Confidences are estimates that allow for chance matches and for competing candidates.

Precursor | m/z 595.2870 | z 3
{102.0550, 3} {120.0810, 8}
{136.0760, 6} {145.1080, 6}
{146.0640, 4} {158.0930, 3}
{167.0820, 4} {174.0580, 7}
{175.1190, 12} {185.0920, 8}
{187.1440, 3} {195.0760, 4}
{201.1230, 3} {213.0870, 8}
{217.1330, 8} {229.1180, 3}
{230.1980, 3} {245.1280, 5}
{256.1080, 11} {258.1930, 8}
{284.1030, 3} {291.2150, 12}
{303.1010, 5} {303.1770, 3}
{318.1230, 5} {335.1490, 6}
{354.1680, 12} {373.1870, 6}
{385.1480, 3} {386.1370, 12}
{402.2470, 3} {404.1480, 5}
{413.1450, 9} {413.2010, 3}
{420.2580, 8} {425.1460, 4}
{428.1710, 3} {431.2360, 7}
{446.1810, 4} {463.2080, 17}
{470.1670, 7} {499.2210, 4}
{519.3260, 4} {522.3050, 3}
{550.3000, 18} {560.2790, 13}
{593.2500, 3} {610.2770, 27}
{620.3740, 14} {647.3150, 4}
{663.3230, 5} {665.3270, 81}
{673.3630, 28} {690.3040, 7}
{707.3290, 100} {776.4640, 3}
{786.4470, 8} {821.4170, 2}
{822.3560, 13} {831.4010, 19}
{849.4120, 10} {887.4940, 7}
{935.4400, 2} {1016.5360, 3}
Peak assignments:
  175.1190 y1 +R
  335.1490 y2 +C(cam)
  463.2080 y3 +Q
  610.2770 y4 +F
  707.3290 y5 +P
  354.1680 y5^2
  822.3560 y6 +D
  935.4400 y7 +I
  258.1930 b1 +(itraq4)-L
  550.3000 b3 +YE
  665.3270 b4 +D
  849.4120 b6 +PS
  158.0930 y1-17
  318.1230 y2-17
  446.1810 y3-17
  593.2500 y4-17
  690.3040 y5-17
  647.3150 b4-18
  831.4010 b6-18
  230.1980 a1
  522.3050 a3
  821.4170 a6
  167.0820 internal PS-18
  185.0920 internal PS
  201.1230 internal SI
  213.0870 internal DP
  217.1330 internal PF-28
  229.1180 internal ID
  245.1280 internal PF
  373.1870 internal PFQ
  413.2010 internal DPSI
  102.0550 Imm-E
  120.0810 Imm-F
  136.0760 Imm-Y
  145.1080 cleaved tag
Best match: (itraq4)-LYEDPSIDPFQC(cam)R
Confidence: 0.99
PTMs: an iTRAQ 4-plex tag on the N-terminus and carbamidomethylation on C12; Calculated monoisotopic mass: 1782.8369 Da; Explained intensity: 68%; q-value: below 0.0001; Organism: Mus musculus

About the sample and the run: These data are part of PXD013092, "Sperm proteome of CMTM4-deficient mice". Organism of origin: Mus musculus. Sample conditions: material: sperm; itraq mix: Cmtm4 knockout and wild type. Digestion protease: trypsin. Acquisition was done on Q Exactive.